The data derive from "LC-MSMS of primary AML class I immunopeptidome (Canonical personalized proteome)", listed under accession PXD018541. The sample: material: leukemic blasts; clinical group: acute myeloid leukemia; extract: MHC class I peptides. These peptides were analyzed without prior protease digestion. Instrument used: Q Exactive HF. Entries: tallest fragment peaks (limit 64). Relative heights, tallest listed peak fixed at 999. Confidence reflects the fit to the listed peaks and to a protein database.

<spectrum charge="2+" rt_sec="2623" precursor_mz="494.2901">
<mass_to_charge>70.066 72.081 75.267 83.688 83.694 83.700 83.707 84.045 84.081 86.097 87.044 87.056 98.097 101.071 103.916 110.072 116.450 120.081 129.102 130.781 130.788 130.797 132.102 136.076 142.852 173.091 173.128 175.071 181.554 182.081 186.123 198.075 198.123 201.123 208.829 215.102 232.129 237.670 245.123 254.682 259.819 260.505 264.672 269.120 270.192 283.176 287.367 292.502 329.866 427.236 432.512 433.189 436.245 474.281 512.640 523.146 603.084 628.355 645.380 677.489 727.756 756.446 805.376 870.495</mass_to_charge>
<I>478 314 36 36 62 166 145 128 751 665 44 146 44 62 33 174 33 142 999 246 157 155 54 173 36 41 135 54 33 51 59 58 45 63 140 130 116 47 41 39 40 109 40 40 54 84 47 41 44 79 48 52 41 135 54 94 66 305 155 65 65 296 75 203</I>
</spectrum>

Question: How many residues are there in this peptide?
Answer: Number of residues: 9.

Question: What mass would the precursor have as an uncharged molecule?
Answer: By the relation M = (m/z − 1.00728) × 2, M is 986.566 Da.

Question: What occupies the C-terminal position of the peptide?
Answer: Valine, written V.

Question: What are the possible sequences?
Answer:
#1 RLFGPGKNV (99%)

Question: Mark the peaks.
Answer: immonium P at 70.066 | immonium V at 72.081 | immonium K-NH3 at 84.081 | immonium L/I at 86.097 | immonium N at 87.056 | immonium F at 120.081 | y2-NH3 at 215.102 | y2 at 232.129 | b2 at 270.192 | internal PGK at 283.176 | b8-NH3++ at 427.236 | b4 at 474.281 | b6 at 628.355 | b7 at 756.446 | b8 at 870.495

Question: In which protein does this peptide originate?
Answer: Transcription initiation factor TFIID subunit 1 (TAF1, P21675), residues 264 to 272.

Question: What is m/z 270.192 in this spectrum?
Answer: m/z 270.192 is labelled b2, which refers to the first 2 residues (RL), charge 1+.